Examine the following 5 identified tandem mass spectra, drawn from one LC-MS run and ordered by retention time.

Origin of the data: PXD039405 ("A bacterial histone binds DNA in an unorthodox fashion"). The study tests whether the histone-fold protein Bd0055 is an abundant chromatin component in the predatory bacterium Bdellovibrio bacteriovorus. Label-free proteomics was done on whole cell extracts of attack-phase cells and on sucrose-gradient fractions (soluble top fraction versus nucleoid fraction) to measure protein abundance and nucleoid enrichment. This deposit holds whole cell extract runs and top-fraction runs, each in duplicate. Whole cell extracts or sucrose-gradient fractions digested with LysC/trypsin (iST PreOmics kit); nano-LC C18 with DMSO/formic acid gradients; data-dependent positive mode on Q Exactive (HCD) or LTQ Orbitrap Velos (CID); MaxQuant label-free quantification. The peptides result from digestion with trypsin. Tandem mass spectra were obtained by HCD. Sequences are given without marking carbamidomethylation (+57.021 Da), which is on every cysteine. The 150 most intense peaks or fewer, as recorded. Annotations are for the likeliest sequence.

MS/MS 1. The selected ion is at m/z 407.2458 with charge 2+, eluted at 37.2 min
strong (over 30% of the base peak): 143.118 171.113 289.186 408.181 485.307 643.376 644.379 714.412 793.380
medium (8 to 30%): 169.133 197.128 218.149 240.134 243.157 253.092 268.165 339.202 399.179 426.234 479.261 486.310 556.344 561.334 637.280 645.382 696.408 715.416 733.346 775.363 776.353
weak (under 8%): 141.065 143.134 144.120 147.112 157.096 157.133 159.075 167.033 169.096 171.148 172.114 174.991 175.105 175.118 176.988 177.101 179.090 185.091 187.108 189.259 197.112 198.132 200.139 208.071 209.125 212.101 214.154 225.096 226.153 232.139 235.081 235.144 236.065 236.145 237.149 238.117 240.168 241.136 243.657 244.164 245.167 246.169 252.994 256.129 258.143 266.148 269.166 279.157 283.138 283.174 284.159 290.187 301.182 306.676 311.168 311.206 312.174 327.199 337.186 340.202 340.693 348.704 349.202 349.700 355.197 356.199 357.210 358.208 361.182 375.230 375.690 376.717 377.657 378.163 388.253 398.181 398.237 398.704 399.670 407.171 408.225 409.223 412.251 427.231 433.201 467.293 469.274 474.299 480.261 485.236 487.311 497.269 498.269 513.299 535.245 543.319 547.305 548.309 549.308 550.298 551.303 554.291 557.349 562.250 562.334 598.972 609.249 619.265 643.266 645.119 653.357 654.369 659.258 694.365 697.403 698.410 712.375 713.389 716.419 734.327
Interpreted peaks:
147.11  y1
218.15  y2
289.19  y3
388.25  y4
485.31  y5
243.16  y5(2+)
556.34  y6
643.38  y7
714.41  y8
171.11  b2
258.14  b3
426.23  b5
200.14  y2-H2O
696.41  y8-H2O
348.70  y8-H2O(2+)
240.13  b3-H2O
311.17  b4-H2O
143.12  a2
398.24  p-H2O(2+)
141.07  int(AS-H2O)
159.08  int(AS)
169.10  int(AP)
169.13  int(PV-CO)
197.13  int(PV)
238.12  int(SAP-H2O)
256.13  int(SAP)
268.17  int(APV)
339.20  int(APVA)
355.20  int(SAPV)
144.12  a2 isotope
172.11  b2 isotope
198.13  int(PV) isotope
241.14  b3-H2O isotope
243.66  y5(2+) isotope
269.17  int(APV) isotope
290.19  y3 isotope
312.17  b4-H2O isotope
349.20  y8-H2O(2+) isotope
356.20  int(SAPV) isotope
486.31  y5 isotope
487.31  y5 2nd isotope
557.35  y6 isotope
644.38  y7 isotope
645.38  y7 2nd isotope
715.42  y8 isotope
716.42  y8 2nd isotope
First choice: VASAPVAAK
Confidence: very high, 99%
Mods: none | Chemical formula: C36H64N10O11 | Residues whose order the peaks leave open: none

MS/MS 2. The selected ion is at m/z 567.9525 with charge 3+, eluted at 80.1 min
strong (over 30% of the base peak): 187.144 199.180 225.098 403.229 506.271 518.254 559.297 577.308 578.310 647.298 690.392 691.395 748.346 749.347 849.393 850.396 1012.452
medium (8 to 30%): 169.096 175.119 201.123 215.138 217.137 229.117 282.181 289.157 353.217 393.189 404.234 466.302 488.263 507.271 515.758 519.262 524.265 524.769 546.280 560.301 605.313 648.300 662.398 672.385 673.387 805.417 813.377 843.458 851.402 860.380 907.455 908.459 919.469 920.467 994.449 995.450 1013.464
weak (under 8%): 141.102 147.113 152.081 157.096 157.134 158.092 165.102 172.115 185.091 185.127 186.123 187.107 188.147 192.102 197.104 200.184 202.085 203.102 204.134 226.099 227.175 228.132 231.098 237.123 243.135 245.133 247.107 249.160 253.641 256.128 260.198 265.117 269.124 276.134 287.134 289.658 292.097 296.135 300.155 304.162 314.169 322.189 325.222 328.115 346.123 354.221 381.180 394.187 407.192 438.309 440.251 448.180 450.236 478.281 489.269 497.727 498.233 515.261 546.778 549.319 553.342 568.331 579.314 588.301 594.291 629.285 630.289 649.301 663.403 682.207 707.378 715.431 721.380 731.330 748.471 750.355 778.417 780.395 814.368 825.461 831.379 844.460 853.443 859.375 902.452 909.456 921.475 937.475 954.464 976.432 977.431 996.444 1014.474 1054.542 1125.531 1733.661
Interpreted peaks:
175.12  y1
304.16  y2
403.23  y3
518.25  y4
647.30  y5
748.35  y6
849.39  y7
1012.45  y8
1125.53  y9
225.10  b2
393.19  b4
506.27  b5
253.64  b5(2+)
577.31  b6
289.16  b6(2+)
690.39  b7
158.09  y1-NH3
287.13  y2-NH3
629.29  y5-H2O
831.38  y7-H2O
994.45  y8-H2O
497.73  y8-H2O(2+)
488.26  b5-H2O
559.30  b6-H2O
672.39  b7-H2O
197.10  a2
662.40  a7
141.10  int(PA-CO)
157.10  int(SP-CO)
157.13  int(AL-CO)
169.10  int(PA)
185.09  int(SP)
185.13  int(AL)
201.12  int(VE-CO)
203.10  int(TT)
229.12  int(VE)
231.10  int(TE)
237.12  int(YT-CO)
247.11  int(YT-H2O)
256.13  int(SPA)
265.12  int(YT)
282.18  int(PAL)
328.12  int(TED-H2O)
346.12  int(TED)
353.22  int(PALA)
466.30  int(PALAL)
226.10  b2 isotope
289.66  b6(2+) isotope
354.22  int(PALA) isotope
404.23  y3 isotope
489.27  b5-H2O isotope
498.23  y8-H2O(2+) isotope
507.27  b5 isotope
519.26  y4 isotope
560.30  b6-H2O isotope
578.31  b6 isotope
579.31  b6 2nd isotope
630.29  y5-H2O isotope
648.30  y5 isotope
649.30  y5 2nd isotope
663.40  a7 isotope
673.39  b7-H2O isotope
691.40  b7 isotope
749.35  y6 isotope
750.36  y6 2nd isotope
850.40  y7 isotope
851.40  y7 2nd isotope
995.45  y8-H2O isotope
1013.46  y8 isotope
1014.47  y8 2nd isotope
First choice: HSPALALYTTEDVER
Confidence: very high, 99%
Mods: none | Chemical formula: C74H116N20O26 | Residues whose order the peaks leave open: H1-S2, P3-A4

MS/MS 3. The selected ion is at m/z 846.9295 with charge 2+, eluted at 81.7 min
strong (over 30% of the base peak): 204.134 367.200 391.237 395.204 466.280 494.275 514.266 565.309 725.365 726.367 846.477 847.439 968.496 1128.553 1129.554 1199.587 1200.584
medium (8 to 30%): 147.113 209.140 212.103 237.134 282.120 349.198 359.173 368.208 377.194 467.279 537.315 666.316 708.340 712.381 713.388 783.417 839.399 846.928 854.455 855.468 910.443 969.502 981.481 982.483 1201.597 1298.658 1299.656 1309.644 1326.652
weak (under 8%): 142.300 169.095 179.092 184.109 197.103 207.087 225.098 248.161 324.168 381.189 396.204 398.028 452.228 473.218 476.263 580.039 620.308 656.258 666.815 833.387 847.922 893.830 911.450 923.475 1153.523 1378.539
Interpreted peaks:
147.11  y1
204.13  y2
367.20  y3
514.27  y4
725.37  y6
839.40  y7
910.44  y8
981.48  y9
1128.55  y10
1199.59  y11
1298.66  y12
395.20  b4
494.28  b5
565.31  b6
712.38  b7
783.42  b8
854.46  b9
968.50  b10
1326.65  b13
708.34  y6-NH3
377.19  b4-H2O
476.26  b5-H2O
1309.64  b13-NH3
466.28  a5
537.32  a6
846.93  p(2+)
184.11  int(NP-CO)
197.10  int(SH-CO)
207.09  int(SH-H2O)
209.14  int(HV-CO)
212.10  int(NP)
225.10  int(SH)
237.13  int(HV)
282.12  int(GSH)
324.17  int(SHV)
359.17  int(PNF)
381.19  int(GSHV)
473.22  int(NPNF)
396.20  b4 isotope
467.28  a5 isotope
713.39  b7 isotope
726.37  y6 isotope
911.45  y8 isotope
969.50  b10 isotope
982.48  y9 isotope
1129.55  y10 isotope
1200.58  y11 isotope
1201.60  y11 2nd isotope
1299.66  y12 isotope
First choice: LGSHVAFAANPNFYGK
Confidence: very high, 99%
Mods: none | Chemical formula: C79H113N21O21 | Residues whose order the peaks leave open: L1-H4, P11-N12

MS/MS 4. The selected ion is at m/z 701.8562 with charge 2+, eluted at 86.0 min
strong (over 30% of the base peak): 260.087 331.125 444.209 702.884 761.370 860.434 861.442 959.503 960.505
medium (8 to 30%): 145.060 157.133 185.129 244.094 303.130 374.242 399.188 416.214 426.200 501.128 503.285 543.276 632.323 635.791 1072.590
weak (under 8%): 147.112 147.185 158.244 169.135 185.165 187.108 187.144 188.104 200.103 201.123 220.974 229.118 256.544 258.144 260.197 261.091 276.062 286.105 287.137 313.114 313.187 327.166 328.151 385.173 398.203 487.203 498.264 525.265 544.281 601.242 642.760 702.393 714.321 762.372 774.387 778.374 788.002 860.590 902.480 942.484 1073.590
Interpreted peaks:
147.11  y1
260.20  y2
374.24  y3
503.29  y4
632.32  y5
761.37  y6
860.43  y7
959.50  y8
1072.59  y9
145.06  b2
260.09  b3
331.13  b4
444.21  b5
543.28  b6
942.48  y8-NH3
313.11  b4-H2O
426.20  b5-H2O
525.27  b6-H2O
303.13  a4
416.21  a5
157.13  int(AL-CO)
185.13  int(AL)
201.12  int(VE-CO)
229.12  int(VE)
244.09  int(EN)
487.20  int(VEEE)
261.09  b3 isotope
544.28  b6 isotope
762.37  y6 isotope
861.44  y7 isotope
960.51  y8 isotope
1073.59  y9 isotope
First choice: SGDALVVEEENLK
Confidence: very high, 99%
Mods: none | Chemical formula: C59H99N15O24 | Residues whose order the peaks leave open: S1-G2

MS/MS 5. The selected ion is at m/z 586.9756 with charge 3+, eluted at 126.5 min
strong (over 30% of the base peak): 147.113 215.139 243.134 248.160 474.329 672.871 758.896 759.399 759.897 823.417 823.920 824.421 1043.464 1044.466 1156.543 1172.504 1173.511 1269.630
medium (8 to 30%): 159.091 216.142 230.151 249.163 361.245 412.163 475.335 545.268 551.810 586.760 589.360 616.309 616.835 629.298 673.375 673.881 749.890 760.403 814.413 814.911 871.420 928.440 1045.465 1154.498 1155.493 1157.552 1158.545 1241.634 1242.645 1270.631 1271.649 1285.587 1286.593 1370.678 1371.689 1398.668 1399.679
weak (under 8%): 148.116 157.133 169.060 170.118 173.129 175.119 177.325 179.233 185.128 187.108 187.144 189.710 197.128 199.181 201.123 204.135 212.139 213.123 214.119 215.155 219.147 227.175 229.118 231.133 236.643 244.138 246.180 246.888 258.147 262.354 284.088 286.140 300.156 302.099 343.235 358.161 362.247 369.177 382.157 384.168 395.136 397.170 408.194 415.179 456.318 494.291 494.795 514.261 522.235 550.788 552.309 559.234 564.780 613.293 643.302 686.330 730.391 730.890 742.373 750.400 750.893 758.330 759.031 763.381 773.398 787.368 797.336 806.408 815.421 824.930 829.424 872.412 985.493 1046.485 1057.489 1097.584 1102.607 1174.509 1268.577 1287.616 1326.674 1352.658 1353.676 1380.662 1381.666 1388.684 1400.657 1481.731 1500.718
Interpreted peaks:
147.11  y1
248.16  y2
361.25  y3
474.33  y4
589.36  y5
494.29  y8(2+)
1102.61  y9
551.81  y9(2+)
672.87  y11(2+)
730.39  y12(2+)
758.90  y13(2+)
823.42  y14(2+)
243.13  b2
300.16  b3
415.18  b4
928.44  b8
1285.59  b11
643.30  b11(2+)
1398.67  b12
230.15  y2-H2O
231.13  y2-NH3
343.24  y3-H2O
456.32  y4-H2O
749.89  y13-H2O(2+)
814.41  y14-H2O(2+)
397.17  b4-H2O
1268.58  b11-NH3
1380.66  b12-H2O
215.14  a2
1370.68  a12
199.18  int(IL-CO)
201.12  int(DL-CO)
227.18  int(IL)
229.12  int(DL)
284.09  int(EGD-H2O)
286.14  int(GDL)
302.10  int(EGD)
358.16  int(DLE)
514.26  int(LEDR)
148.12  y1 isotope
216.14  a2 isotope
244.14  b2 isotope
249.16  y2 isotope
362.25  y3 isotope
475.34  y4 isotope
494.80  y8(2+) isotope
552.31  y9(2+) isotope
673.38  y11(2+) isotope
673.88  y11(2+) 2nd isotope
730.89  y12(2+) isotope
759.40  y13(2+) isotope
759.90  y13(2+) 2nd isotope
760.40  y13(2+) 3rd isotope
814.91  y14-H2O(2+) isotope
823.92  y14(2+) isotope
824.42  y14(2+) 2nd isotope
824.93  y14(2+) 3rd isotope
1286.59  b11 isotope
1371.69  a12 isotope
1381.67  b12-H2O isotope
1399.68  b12 isotope
First choice: IEGDLEDRIEDILTK
Confidence: very high, 99%
Mods: none | Chemical formula: C75H127N19O29 | Residues whose order the peaks leave open: L5-E6, I9-E10